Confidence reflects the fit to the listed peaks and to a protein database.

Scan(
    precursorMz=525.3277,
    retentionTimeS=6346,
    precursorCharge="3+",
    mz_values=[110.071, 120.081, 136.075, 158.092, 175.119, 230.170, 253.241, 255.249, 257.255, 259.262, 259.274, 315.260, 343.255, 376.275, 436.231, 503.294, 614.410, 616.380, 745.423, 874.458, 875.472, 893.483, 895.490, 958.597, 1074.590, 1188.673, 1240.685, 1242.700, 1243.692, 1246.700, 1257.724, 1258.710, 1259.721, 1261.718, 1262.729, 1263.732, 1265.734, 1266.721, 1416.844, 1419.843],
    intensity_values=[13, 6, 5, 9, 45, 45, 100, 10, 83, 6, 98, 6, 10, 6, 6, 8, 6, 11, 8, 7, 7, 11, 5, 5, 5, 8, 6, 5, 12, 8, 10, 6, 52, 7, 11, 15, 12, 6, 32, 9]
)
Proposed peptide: [TMT6plex]-LK[TMT6plex]EEITNLR (very high, 99%)
Mods: a TMT 6/10/11-plex tag on the N-terminus and a TMT 6/10/11-plex tag on K2
Calculated monoisotopic mass: 1572.9605 Da
Mass error: +0.5 ppm
Share of listed intensity explained: 21%
Bonds covered: 6 of 8
Protein's organism: Mytilus galloprovincialis
Labelled peaks:
mz,ion
158.092,y1-NH3
175.119,y1
230.170,intact tag
315.260,a1
343.255,b1
503.294,y4
616.380,y5
745.423,y6
874.458,y7
958.597,b4

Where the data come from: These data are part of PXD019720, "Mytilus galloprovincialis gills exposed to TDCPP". Sample organism: Mytilus galloprovincialis. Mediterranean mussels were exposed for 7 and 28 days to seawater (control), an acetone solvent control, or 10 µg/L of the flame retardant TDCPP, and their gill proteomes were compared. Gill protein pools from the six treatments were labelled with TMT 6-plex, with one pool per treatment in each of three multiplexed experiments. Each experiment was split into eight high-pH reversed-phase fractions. Sample conditions: run type: fraction series; material: gills; mixed conditions: control, solvent control (acetone) and TDCPP 10 µg/L at 7 and 28 days; extract: high pH reversed-phase peptide fraction; fraction: fraction 5. Digestion of the proteins employed trypsin. Instrument = LTQ Orbitrap Elite.